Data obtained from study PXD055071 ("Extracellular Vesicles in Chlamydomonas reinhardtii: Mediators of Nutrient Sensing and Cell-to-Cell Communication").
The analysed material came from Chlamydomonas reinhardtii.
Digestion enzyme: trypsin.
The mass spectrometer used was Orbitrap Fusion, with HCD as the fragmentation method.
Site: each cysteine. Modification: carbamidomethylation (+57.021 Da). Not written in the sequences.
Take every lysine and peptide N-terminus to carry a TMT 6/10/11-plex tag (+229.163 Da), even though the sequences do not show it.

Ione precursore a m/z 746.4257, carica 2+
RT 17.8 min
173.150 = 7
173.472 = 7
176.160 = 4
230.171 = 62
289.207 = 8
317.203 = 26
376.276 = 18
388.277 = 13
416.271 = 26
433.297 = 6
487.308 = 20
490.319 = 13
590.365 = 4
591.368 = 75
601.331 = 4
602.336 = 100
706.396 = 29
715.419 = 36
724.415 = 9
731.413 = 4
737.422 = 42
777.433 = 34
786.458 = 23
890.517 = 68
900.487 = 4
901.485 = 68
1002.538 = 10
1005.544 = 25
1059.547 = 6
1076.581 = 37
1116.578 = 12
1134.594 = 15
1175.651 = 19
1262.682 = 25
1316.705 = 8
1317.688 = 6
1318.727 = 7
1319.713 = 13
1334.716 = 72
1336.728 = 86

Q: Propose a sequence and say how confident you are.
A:
1. SVADLAN(+0.98)TNK: very strong

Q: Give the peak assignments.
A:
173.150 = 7 [unknown]
173.472 = 7 [unknown]
176.160 = 4 [unknown]
230.171 = 62 [intact tag]
289.207 = 8 [a(1)]
317.203 = 26 [b(1)]
376.276 = 18 [y(1)]
388.277 = 13 [a(2)]
416.271 = 26 [b(2)]
433.297 = 6 [unknown]
487.308 = 20 [b(3)]
490.319 = 13 [y(2)]
590.365 = 4 [unknown]
591.368 = 75 [y(3)]
601.331 = 4 [unknown]
602.336 = 100 [b(4)]
706.396 = 29 [y(4)]
715.419 = 36 [b(5)]
724.415 = 9 [unknown]
731.413 = 4 [unknown]
737.422 = 42 [prec-H2O^2]
777.433 = 34 [y(5)]
786.458 = 23 [b(6)]
890.517 = 68 [y(6)]
900.487 = 4 [unknown]
901.485 = 68 [b(7)]
1002.538 = 10 [b(8)]
1005.544 = 25 [y(7)]
1059.547 = 6 [y(8)-NH3]
1076.581 = 37 [y(8)]
1116.578 = 12 [b(9)]
1134.594 = 15 [unknown]
1175.651 = 19 [y(9)]
1262.682 = 25 [unknown]
1316.705 = 8 [unknown]
1317.688 = 6 [unknown]
1318.727 = 7 [unknown]
1319.713 = 13 [unknown]
1334.716 = 72 [unknown]
1336.728 = 86 [unknown]

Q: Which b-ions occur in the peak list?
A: b1, b2, b3, b4, b5, b6, b7, b8 and b9.

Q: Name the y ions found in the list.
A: y1, y2, y3, y4, y5, y6, y7, y8 and y9.

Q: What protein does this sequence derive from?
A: Uncharacterized protein (CHLRE_18g750047v5, A0A2K3CNK7), residues 4230 to 4239 (shared; other genes: 3).